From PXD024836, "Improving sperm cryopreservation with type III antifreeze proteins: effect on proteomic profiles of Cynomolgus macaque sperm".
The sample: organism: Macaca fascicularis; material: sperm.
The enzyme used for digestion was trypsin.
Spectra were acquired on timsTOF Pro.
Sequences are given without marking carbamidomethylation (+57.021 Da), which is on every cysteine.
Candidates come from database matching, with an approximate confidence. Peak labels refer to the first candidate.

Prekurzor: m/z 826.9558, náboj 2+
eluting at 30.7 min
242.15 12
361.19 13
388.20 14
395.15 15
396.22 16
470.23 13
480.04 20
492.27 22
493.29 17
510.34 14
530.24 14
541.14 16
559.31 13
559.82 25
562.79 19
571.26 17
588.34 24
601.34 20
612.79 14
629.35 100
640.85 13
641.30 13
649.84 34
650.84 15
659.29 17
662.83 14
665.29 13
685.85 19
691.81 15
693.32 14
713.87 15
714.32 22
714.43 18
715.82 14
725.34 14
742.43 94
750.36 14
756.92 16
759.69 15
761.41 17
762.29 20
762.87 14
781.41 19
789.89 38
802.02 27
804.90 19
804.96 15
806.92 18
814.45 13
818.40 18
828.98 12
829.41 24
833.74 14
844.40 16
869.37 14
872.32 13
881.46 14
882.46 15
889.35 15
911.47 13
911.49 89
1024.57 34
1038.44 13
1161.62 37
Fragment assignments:
- b5, 629.35
- b6, 742.43
- y8, 911.49
- y10, 1161.62
- y9, 1024.57
- y11++, 649.84
- y5, 588.34
- a6, 714.43
- y13-H2O++, 761.41
- y7, 814.45
- y11-H2O++, 640.85
- b2, 242.15
Putative peptide: LQLHHLPPEQLATR
Chance of being right: 0.99
Formula: C74H121N23O20
Mass error: -11.4 ppm
Share of listed intensity explained: 36%
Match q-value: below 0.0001
Precursor neutral mass: 1651.897 Da
Residues the ladder does not order: L1-Q2, P8-E9, Q10-R14